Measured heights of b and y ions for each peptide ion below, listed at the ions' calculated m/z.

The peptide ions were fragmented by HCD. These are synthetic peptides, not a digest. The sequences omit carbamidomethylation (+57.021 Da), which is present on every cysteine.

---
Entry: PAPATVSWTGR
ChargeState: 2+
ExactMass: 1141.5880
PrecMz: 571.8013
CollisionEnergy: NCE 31
msms:
  - [169.097, 67, "b_2"]
  - [175.119, 4, "y_1"]
  - [232.140, 3, "y_2"]
  - [266.150, 3, "b_3"]
  - [333.188, 6, "y_3"]
  - [337.187, 4, "b_4"]
  - [438.235, 4, "b_5"]
  - [487.756, 92, "y_9^2+"]
  - [519.267, 15, "y_4"]
  - [523.275, 9, "y_10^2+"]
  - [606.299, 64, "y_5"]
  - [705.368, 35, "y_6"]
  - [806.416, 78, "y_7"]
  - [877.453, 43, "y_8"]
  - [968.484, 2, "b_10"]
  - [974.505, 100, "y_9"]
  - [1045.542, 12, "y_10"]

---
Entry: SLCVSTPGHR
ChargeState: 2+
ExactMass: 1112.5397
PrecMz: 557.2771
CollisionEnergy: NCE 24
msms:
  - [175.119, 4, "y_1"]
  - [201.123, 16, "b_2"]
  - [361.154, 36, "b_3"]
  - [457.219, 100, "y_8^2+"]
  - [460.222, 10, "b_4"]
  - [466.252, 40, "y_4"]
  - [513.761, 6, "y_9^2+"]
  - [547.254, 3, "b_5"]
  - [567.300, 19, "y_5"]
  - [648.302, 2, "b_6"]
  - [654.332, 79, "y_6"]
  - [753.400, 42, "y_7"]
  - [913.431, 35, "y_8"]
  - [939.435, 2, "b_9"]

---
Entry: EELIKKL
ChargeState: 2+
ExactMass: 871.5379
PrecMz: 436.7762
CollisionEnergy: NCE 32
msms:
  - [132.102, 42, "y_1"]
  - [251.192, 4, "y_4^2+"]
  - [259.092, 57, "b_2"]
  - [260.197, 98, "y_2"]
  - [307.734, 27, "y_5^2+"]
  - [371.229, 24, "b_6^2+"]
  - [372.177, 18, "b_3"]
  - [372.255, 9, "y_6^2+"]
  - [388.292, 100, "y_3"]
  - [501.376, 48, "y_4"]
  - [613.356, 2, "b_5"]
  - [614.460, 40, "y_5"]
  - [741.451, 44, "b_6"]
  - [743.503, 6, "y_6"]

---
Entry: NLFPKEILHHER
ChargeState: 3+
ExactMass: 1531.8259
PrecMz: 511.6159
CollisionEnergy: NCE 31
msms:
  - [175.119, 7, "y_1"]
  - [221.114, 3, "y_3^2+"]
  - [228.134, 28, "b_2"]
  - [289.643, 9, "y_4^2+"]
  - [304.162, 5, "y_2"]
  - [346.185, 2, "y_5^2+"]
  - [375.203, 14, "b_3"]
  - [402.727, 3, "y_6^2+"]
  - [441.220, 18, "y_3"]
  - [467.249, 5, "y_7^2+"]
  - [531.296, 19, "y_8^2+"]
  - [578.279, 20, "y_4"]
  - [579.823, 100, "y_9^2+"]
  - [615.343, 2, "b_10^2+"]
  - [653.357, 61, "y_10^2+"]
  - [691.363, 12, "y_5"]
  - [709.899, 3, "y_11^2+"]
  - [729.393, 2, "b_6"]
  - [804.448, 8, "y_6"]
  - [842.477, 2, "b_7"]
  - [933.490, 14, "y_7"]
  - [955.561, 1, "b_8"]
  - [1061.585, 4, "y_8"]

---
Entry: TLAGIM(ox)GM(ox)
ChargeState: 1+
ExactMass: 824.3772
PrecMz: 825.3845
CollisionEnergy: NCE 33
msms:
  - [166.053, 11, "y_1"]
  - [215.139, 13, "b_2"]
  - [223.075, 15, "y_2"]
  - [343.198, 29, "b_4"]
  - [370.110, 100, "y_3"]
  - [456.282, 12, "b_5"]
  - [483.194, 9, "y_4"]
  - [540.216, 16, "y_5"]
  - [603.317, 9, "b_6"]
  - [611.253, 25, "y_6"]

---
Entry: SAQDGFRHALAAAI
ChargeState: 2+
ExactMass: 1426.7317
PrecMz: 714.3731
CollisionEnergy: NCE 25
msms:
  - [132.102, 1, "y_1"]
  - [203.139, 4, "y_2"]
  - [274.176, 2, "y_3"]
  - [345.213, 2, "y_4"]
  - [402.162, 3, "b_4"]
  - [450.210, 3, "b_8^2+"]
  - [458.297, 1, "y_5"]
  - [485.728, 16, "b_9^2+"]
  - [513.796, 2, "y_10^2+"]
  - [542.270, 27, "b_10^2+"]
  - [577.789, 61, "b_11^2+"]
  - [613.307, 100, "b_12^2+"]
  - [635.339, 5, "y_12^2+"]
  - [648.826, 78, "b_13^2+"]
  - [762.353, 3, "b_7"]
  - [822.494, 2, "y_8"]
  - [899.412, 3, "b_8"]
  - [970.449, 4, "b_9"]
  - [1026.584, 3, "y_10"]
  - [1083.533, 5, "b_10"]
  - [1141.611, 2, "y_11"]
  - [1154.570, 3, "b_11"]
  - [1225.607, 2, "b_12"]

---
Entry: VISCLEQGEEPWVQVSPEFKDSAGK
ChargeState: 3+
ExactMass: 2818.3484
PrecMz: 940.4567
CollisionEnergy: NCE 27
msms:
  - [147.113, 4, "y_1"]
  - [204.134, 11, "y_2"]
  - [213.160, 46, "b_2"]
  - [275.171, 6, "y_3"]
  - [300.192, 17, "b_3"]
  - [362.203, 23, "y_4"]
  - [460.222, 20, "b_4"]
  - [477.230, 13, "y_5"]
  - [489.748, 7, "y_9^2+"]
  - [533.264, 27, "y_10^2+"]
  - [573.307, 15, "b_5"]
  - [582.798, 6, "y_11^2+"]
  - [605.325, 11, "y_6"]
  - [646.828, 14, "y_12^2+"]
  - [696.362, 13, "y_13^2+"]
  - [702.349, 15, "b_6"]
  - [752.394, 11, "y_7"]
  - [830.408, 14, "b_7"]
  - [837.928, 70, "y_15^2+"]
  - [881.436, 4, "y_8"]
  - [902.449, 18, "y_16^2+"]
  - [966.971, 7, "y_17^2+"]
  - [978.489, 62, "y_9"]
  - [995.481, 100, "y_18^2+"]
  - [1016.472, 6, "b_9"]
  - [1059.510, 51, "y_19^2+"]
  - [1065.521, 83, "y_10"]
  - [1124.032, 62, "y_20^2+"]
  - [1145.514, 25, "b_10"]
  - [1164.589, 46, "y_11"]
  - [1172.070, 3, "b_20^2+"]
  - [1180.574, 32, "y_21^2+"]
  - [1260.589, 10, "y_22^2+"]
  - [1292.648, 45, "y_12"]
  - [1304.105, 68, "y_23^2+"]
  - [1391.717, 20, "y_13"]
  - [1428.646, 6, "b_12"]
  - [1527.715, 4, "b_13"]
  - [1577.796, 4, "y_14"]
  - [1674.849, 20, "y_15"]

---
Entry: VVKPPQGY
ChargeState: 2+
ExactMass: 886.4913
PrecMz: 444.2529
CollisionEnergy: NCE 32
msms:
  - [182.081, 13, "y_1"]
  - [199.144, 12, "b_2"]
  - [239.103, 8, "y_2"]
  - [367.161, 2, "y_3"]
  - [424.292, 2, "b_4"]
  - [464.214, 15, "y_4"]
  - [561.267, 100, "y_5"]
  - [649.403, 1, "b_6"]
  - [689.362, 75, "y_6"]
  - [788.430, 17, "y_7"]

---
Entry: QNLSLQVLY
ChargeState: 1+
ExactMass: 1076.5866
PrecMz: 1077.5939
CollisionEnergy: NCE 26
msms:
  - [243.109, 12, "b_2"]
  - [295.165, 5, "y_2"]
  - [356.193, 27, "b_3"]
  - [394.234, 2, "y_3"]
  - [443.225, 19, "b_4"]
  - [522.292, 20, "y_4"]
  - [556.309, 38, "b_5"]
  - [635.376, 5, "y_5"]
  - [684.367, 56, "b_6"]
  - [722.408, 4, "y_6"]
  - [783.436, 100, "b_7"]
  - [835.492, 5, "y_7"]
  - [896.520, 56, "b_8"]

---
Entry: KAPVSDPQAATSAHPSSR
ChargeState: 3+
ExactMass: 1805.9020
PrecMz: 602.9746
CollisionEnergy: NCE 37
msms:
  - [175.119, 5, "y_1"]
  - [200.139, 9, "b_2"]
  - [223.622, 2, "y_4^2+"]
  - [262.151, 3, "y_2"]
  - [292.151, 8, "y_5^2+"]
  - [327.670, 1, "y_6^2+"]
  - [349.183, 5, "y_3"]
  - [371.186, 4, "y_7^2+"]
  - [396.261, 2, "b_4"]
  - [421.709, 7, "y_8^2+"]
  - [446.236, 100, "y_4"]
  - [447.738, 5, "b_9^2+"]
  - [457.228, 4, "y_9^2+"]
  - [492.746, 5, "y_10^2+"]
  - [556.776, 3, "y_11^2+"]
  - [583.295, 28, "y_5"]
  - [598.320, 24, "b_6"]
  - [605.302, 57, "y_12^2+"]
  - [654.332, 18, "y_6"]
  - [662.816, 5, "y_13^2+"]
  - [706.332, 14, "y_14^2+"]
  - [741.364, 31, "y_7"]
  - [755.866, 5, "y_15^2+"]
  - [804.392, 7, "y_16^2+"]
  - [823.431, 9, "b_8"]
  - [839.911, 2, "y_17^2+"]
  - [842.411, 41, "y_8"]
  - [894.468, 3, "b_9"]
  - [913.449, 35, "y_9"]
  - [965.505, 2, "b_10"]
  - [984.486, 35, "y_10"]
  - [1112.544, 6, "y_11"]
  - [1209.597, 25, "y_12"]
  - [1224.622, 2, "b_13"]
  - [1324.624, 2, "y_13"]
  - [1411.656, 5, "y_14"]
  - [1510.724, 1, "y_15"]

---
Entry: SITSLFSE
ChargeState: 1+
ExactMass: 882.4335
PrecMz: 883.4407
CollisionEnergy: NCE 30
msms:
  - [148.060, 12, "y_1"]
  - [201.123, 100, "b_2"]
  - [235.092, 25, "y_2"]
  - [302.171, 76, "b_3"]
  - [382.161, 37, "y_3"]
  - [389.203, 49, "b_4"]
  - [495.245, 6, "y_4"]
  - [502.287, 27, "b_5"]
  - [649.356, 10, "b_6"]

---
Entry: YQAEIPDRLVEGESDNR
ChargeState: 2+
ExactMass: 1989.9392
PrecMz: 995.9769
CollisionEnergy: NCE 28
msms:
  - [175.119, 6, "y_1"]
  - [289.162, 100, "y_2"]
  - [292.129, 8, "b_2"]
  - [363.166, 3, "b_3"]
  - [404.189, 1, "y_3"]
  - [491.221, 14, "y_4"]
  - [492.209, 7, "b_4"]
  - [587.794, 36, "y_10^2+"]
  - [605.293, 8, "b_5"]
  - [677.285, 24, "y_6"]
  - [693.834, 7, "y_12^2+"]
  - [750.376, 34, "y_13^2+"]
  - [750.870, 16, "b_13^2+"]
  - [806.328, 2, "y_7"]
  - [817.373, 4, "b_7"]
  - [850.416, 4, "y_15^2+"]
  - [973.474, 5, "b_8"]
  - [1018.480, 2, "y_9"]
  - [1174.581, 9, "y_10"]
  - [1185.626, 1, "b_10"]
  - [1314.669, 14, "b_11"]
  - [1500.733, 7, "b_13"]
  - [1702.792, 22, "b_15"]